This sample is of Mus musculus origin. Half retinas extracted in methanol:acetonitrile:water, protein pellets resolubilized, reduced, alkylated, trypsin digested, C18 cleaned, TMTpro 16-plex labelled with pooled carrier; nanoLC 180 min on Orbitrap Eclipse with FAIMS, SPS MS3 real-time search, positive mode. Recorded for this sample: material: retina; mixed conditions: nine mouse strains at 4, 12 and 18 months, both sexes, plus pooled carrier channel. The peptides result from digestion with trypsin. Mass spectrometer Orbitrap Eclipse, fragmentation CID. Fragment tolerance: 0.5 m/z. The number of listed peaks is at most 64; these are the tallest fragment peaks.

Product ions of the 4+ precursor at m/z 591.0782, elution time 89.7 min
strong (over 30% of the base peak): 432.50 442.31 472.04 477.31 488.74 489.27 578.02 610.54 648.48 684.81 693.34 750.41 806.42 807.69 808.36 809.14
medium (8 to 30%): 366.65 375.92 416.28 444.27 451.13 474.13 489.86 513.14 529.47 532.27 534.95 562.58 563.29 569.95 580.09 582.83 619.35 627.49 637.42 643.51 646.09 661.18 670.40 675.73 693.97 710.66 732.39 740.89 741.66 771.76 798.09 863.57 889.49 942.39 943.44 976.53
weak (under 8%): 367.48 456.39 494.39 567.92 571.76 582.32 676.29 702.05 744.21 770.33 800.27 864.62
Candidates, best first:
- (tmtpro)-ASSSILINEAEPTTNIQIR (prob. 99%)
Modifications: a TMTpro tag on the N-terminus
Elemental formula: C95[13C]7H174N26[15N]2O35
Monoisotopic mass: 2360.2872 Da
Mass error: -1.5 ppm
Intensity explained: 30%
Backbone bonds with an ion: 10 of 18
Protein: NSFL1 cofactor p47 (Nsfl1c, Q9CZ44)
Location: 283-301
Species: Mus musculus
Precursor neutral mass: 2360.284 Da
Stretches of unproven order: A1-S4, N8-E9, P12-T14, Q17-R19
Ion assignments:
mz,ion
416.28,y3
472.04,y8 2+
529.47,y4
532.27,b3-H2O
571.76,y10 2+
610.54,b9 2+
619.35,b4-H2O
637.42,b4
643.51,y5
646.09,b10 2+
693.34,y12 2+
710.66,b11 2+
732.39,b5-H2O
806.42,y14 2+
863.57,b6
864.62,b6 iso1
942.39,y8
943.44,y8 iso1
976.53,b7